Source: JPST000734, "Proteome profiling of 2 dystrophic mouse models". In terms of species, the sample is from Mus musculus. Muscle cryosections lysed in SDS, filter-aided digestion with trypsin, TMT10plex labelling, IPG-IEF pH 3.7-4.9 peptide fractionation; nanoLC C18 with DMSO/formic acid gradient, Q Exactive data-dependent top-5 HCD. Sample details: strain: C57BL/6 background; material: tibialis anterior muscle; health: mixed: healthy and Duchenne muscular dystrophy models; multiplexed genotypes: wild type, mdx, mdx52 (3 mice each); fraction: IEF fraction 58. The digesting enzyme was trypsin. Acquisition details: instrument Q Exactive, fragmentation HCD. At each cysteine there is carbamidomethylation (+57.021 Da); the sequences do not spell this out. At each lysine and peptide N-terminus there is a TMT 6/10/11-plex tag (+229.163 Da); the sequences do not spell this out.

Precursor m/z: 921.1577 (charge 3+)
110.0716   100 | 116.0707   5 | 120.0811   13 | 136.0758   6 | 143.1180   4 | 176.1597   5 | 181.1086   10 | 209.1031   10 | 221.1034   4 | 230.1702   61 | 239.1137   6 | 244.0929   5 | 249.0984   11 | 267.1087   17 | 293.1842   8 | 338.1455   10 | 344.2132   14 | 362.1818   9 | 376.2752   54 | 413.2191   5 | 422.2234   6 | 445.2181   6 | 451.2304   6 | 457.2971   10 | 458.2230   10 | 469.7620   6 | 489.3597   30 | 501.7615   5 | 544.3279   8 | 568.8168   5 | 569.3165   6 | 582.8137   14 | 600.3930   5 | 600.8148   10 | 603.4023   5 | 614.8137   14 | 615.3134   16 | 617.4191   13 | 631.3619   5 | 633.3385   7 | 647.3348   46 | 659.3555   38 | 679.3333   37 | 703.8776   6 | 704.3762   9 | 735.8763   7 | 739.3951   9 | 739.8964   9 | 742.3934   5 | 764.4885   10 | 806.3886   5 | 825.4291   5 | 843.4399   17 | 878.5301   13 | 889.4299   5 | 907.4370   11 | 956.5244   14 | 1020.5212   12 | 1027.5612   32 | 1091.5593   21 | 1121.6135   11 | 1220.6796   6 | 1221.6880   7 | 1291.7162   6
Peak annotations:
* 110.0716 = imm(H)
* 230.1702 = whole tag
* 376.2752 = y1
* 659.3555 = b4
* 679.3333 = b10(2+)
* 1027.5612 = b8-CH4SO
* 489.3597 = y2
* 1091.5593 = b8
* 267.1087 = internal-HE
* 843.4399 = b6-CH4SO
* 615.3134 = b9(2+) iso1
* 614.8137 = b9(2+)
* 956.5244 = b7-CH4SO
* 344.2132 = b1
* 120.0811 = imm(F)
* 617.4191 = y3
* 878.5301 = y5
* 1020.5212 = b7
* 907.4370 = b6
* 1121.6135 = y7
* 249.0984 = internal-HE-H2O
* 338.1455 = internal-AHE
* 209.1031 = internal-AH
* 457.2971 = b2
* 764.4885 = y4
* 181.1086 = internal-AH-CO
* 544.3279 = b3
* 735.8763 = b11(2+)
* 1221.6880 = y8 iso1
* 451.2304 = internal-LAHE
* 239.1137 = internal-HE-CO
* 1291.7162 = y9
* 1220.6796 = y8
* 631.3619 = a4
* 806.3886 = b5
* 600.3930 = y3-NH3
* 244.0929 = internal-NE
* 889.4299 = b6-H2O
* 742.3934 = b5-CH4SO
Candidate: NLSDM(+15.99)TLAHEIAVNENFQLK (0.99)
Formula: C115[13C]8H199N29[15N]2O38S | Precursor mass error: -0.3 ppm | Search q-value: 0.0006 | Protein match: T-complex protein 11-like protein 2 (Tcp11l2, Q8K1H7) | Neutral mass: 2760.451 Da